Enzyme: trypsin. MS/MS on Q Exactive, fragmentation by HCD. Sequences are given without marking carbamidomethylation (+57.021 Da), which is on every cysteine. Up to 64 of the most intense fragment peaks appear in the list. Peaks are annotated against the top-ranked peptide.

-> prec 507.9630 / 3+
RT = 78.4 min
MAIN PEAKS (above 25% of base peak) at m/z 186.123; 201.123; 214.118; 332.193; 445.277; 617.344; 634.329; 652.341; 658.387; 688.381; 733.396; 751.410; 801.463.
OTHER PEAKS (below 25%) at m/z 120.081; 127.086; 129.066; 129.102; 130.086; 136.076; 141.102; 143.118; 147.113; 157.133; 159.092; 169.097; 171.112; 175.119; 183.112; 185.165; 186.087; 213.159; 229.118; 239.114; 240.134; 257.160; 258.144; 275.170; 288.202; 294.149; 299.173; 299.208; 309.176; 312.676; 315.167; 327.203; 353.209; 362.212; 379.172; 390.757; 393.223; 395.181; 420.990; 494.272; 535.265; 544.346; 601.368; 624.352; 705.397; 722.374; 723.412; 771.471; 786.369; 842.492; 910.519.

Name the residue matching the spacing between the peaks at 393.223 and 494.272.
Measured gap 101.049 versus residue mass 101.048: a match to threonine (T).

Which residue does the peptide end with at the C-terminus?
K (lysine).

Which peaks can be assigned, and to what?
[(147.113, "y1 +K"), (275.170, "y2 +Q"), (332.193, "y3 +G"), (445.277, "y4 +L"), (544.346, "y5 +V"), (601.368, "y6 +G"), (658.387, "y7 +G"), (771.471, "y8 +L"), (393.223, "b4"), (494.272, "b5 +T"), (652.341, "b7 +GT"), (751.410, "b8 +V"), (624.352, "b14^2+"), (130.086, "y1-NH3"), (257.160, "y2-H2O"), (258.144, "y2-NH3"), (315.167, "y3-NH3"), (634.329, "b7-H2O"), (733.396, "b8-H2O"), (129.102, "a2"), (723.412, "a8"), (143.118, "int(LG-CO)"), (171.112, "int(LG)"), (183.112, "int(TV-H2O)"), (185.165, "int(VL-CO)"), (186.087, "int(GQ)"), (201.123, "int(TV)"), (213.159, "int(VL)"), (214.118, "int(GGV)"), (239.114, "int(HT)"), (299.173, "int(LGQ)"), (327.203, "int(VLGG)")]

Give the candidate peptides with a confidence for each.
VGVHTGTVLGGVLGQK - near certain, 99%

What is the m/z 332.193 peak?
Identity of m/z 332.193: y3 - the last 3 residues (GQK), charge 1+.